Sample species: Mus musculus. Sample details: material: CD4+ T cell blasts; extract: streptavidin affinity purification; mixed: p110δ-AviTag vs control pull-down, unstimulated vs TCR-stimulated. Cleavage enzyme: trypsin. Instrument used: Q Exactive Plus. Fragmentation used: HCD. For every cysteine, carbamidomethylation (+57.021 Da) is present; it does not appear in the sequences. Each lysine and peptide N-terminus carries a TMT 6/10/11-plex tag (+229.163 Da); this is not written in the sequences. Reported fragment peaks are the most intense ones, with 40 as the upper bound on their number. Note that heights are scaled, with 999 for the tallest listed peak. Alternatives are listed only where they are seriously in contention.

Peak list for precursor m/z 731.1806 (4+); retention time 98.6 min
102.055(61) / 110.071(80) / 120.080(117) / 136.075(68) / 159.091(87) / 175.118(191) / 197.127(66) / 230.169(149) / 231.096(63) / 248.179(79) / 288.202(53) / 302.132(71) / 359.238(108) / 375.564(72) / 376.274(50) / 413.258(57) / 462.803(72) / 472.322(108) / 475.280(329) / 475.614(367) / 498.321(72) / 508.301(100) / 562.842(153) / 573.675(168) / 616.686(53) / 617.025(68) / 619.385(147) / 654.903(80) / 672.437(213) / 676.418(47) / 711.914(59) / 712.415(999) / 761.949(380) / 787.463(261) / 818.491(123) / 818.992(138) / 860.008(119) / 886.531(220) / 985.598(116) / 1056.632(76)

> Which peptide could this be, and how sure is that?
* TKVHAELADVLTEAVVDSILAIR	99%

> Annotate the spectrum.
102.055 is imm. E, 110.071 is imm. H, 175.118 is y1+, 230.169 is tag ion, 231.096 is TE internal, 288.202 is y2+, 302.132 is TEA internal, 359.238 is y3+, 375.564 is b6+++, 413.258 is b7+++, 462.803 is b4++, 472.322 is y4+, 475.280 is b9+++, 475.614 is b9+++ 13C, 498.321 is b5++, 508.301 is b10+++, 562.842 is b6++, 619.385 is b7++, 654.903 is b8++, 672.437 is y6+, 712.415 is b9++, 761.949 is b10++, 787.463 is y7+, 818.491 is b11++, 818.992 is b11++ 13C, 860.008 is b12-H2O++, 886.531 is y8+, 985.598 is y9+, 1056.632 is y10+

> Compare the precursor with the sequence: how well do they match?
The theoretical m/z is 731.1824, which gives an error of -2.4 ppm.